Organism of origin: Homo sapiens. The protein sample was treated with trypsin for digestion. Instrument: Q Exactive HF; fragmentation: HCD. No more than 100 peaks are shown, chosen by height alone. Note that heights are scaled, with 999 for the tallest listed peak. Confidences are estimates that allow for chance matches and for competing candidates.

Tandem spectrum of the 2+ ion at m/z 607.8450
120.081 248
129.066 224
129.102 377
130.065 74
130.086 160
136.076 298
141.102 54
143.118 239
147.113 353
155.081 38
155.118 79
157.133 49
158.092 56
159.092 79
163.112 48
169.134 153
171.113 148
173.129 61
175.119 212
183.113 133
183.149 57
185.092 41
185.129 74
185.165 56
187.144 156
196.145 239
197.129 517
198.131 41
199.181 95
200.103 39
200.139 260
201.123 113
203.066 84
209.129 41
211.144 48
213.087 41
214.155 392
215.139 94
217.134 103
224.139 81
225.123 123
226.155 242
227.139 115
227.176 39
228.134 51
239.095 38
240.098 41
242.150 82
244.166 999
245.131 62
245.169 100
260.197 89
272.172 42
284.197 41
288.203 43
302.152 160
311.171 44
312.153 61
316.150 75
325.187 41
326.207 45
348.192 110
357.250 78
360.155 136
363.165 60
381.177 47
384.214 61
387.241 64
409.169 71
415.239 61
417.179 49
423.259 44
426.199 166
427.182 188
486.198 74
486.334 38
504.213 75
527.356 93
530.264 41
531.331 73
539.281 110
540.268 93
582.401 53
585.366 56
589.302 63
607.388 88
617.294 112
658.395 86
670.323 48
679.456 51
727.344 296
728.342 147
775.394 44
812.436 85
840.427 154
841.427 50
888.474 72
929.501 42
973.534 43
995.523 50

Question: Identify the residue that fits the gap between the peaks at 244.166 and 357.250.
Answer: gap=113.084; residue=leucine or isoleucine (L/I); residue mass=113.084

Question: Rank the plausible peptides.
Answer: QISDLMGLIPK (99%)

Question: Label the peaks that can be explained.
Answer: 244.166 = y2, 214.155 = a2, 129.102 = y1-H2O, 147.113 = y1, 727.344 = b7-H2O, 226.155 = y2-H2O, 427.182 = b4-NH3, 426.199 = b4-H2O, 130.086 = y1-NH3, 302.152 = internal LMG, 840.427 = b8-H2O, 728.342 = b7-H2O isotope, 225.123 = b2-NH3, 227.139 = y2-NH3, 539.281 = b5-H2O, 245.169 = y2 isotope, 527.356 = y5, 540.268 = b5-NH3, 658.395 = y6, 242.150 = b2, 224.139 = b2-H2O, 357.250 = y3, 316.150 = internal ISD, 415.239 = internal LMGL, 312.153 = b3-NH3, 841.427 = b8-H2O isotope, 417.179 = internal DLMG, 670.323 = b6-H2O, 311.171 = b3-H2O, 973.534 = y9, 284.197 = internal GLI

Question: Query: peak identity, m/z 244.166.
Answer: The ion y2 gives the peak at m/z 244.166; it corresponds to the last 2 residues (PK), charge 1+.

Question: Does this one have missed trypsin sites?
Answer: None present.